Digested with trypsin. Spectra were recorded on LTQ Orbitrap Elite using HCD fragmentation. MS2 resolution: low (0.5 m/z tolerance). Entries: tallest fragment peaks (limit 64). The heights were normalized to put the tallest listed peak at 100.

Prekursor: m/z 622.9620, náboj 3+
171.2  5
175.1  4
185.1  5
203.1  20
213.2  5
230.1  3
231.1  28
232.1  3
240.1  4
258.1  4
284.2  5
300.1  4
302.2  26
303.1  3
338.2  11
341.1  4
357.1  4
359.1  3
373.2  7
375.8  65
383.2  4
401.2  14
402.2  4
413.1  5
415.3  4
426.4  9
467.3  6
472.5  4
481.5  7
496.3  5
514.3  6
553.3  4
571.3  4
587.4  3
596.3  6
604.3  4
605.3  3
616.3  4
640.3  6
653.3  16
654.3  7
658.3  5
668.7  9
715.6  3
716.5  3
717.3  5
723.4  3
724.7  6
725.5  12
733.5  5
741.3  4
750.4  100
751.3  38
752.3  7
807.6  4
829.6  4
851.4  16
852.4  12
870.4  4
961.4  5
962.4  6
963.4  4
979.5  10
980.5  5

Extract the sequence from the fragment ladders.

Since the precursor at m/z 622.9620 has charge 3+, its neutral mass is 1865.864 Da.

y-ion series, C-terminus onward, starting at 19.018 (water plus a proton):
y1 175.1: +156.1 = R
y2 338.2: +163.1 = Y
y3 467.3: +129.1 = E
y4 596.3: +129.0 = E
y5 653.3: +57.0 = G
y6 750.4: +97.1 = P
y7 851.4: +101.0 = T
y8 979.5: +128.1 = K/Q
Subtract the last y ion from the whole peptide (MH+): 887.4 = unidentified residues

b series, N-terminal end first, starting from the mass of a proton (1.007):
b2 231.1: +230.1 = a gap consistent with D + D, or E + T, or M + V
b3 302.2: +71.1 = A
b4 401.2: +99.0 = V
b5 514.3: +113.1 = L/I
b6 571.3: +57.0 = G
b7 658.3: +87.0 = S

From b 658.3, y 979.5 and the neutral mass: 230.1 = a gap consistent with D + D, or E + T, or M + V

The steps fix [230.1 Da]AVLGS[230.1 Da](K/Q)TPGEEYR, where a mass stands for residues that they leave open. Read L as L or I.

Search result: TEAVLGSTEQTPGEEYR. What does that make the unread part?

The gap of 230.1 is TE, calculated 230.090.
The gap of 230.1 is TE, calculated 230.090.
Total: 1865.864 Da calculated, 1865.864 Da from the precursor.

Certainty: 0.99
Annotation: 175.1 y1 | 203.1 a2 | 213.2 b2-H2O | 231.1 b2 | 284.2 b3-H2O | 302.2 b3 | 338.2 y2 | 375.8 y6^2 | 401.2 b4 | 402.2 b4 M+1 | 426.4 y7^2 | 467.3 y3 | 496.3 b5-H2O | 514.3 b5 | 553.3 b6-H2O | 571.3 b6 | 596.3 y4 | 653.3 y5 | 654.3 y5 M+1 | 658.3 b7 | 750.4 y6 | 751.3 y6 M+1 | 851.4 y7 | 870.4 b9-H2O | 979.5 y8 | 980.5 y8 M+1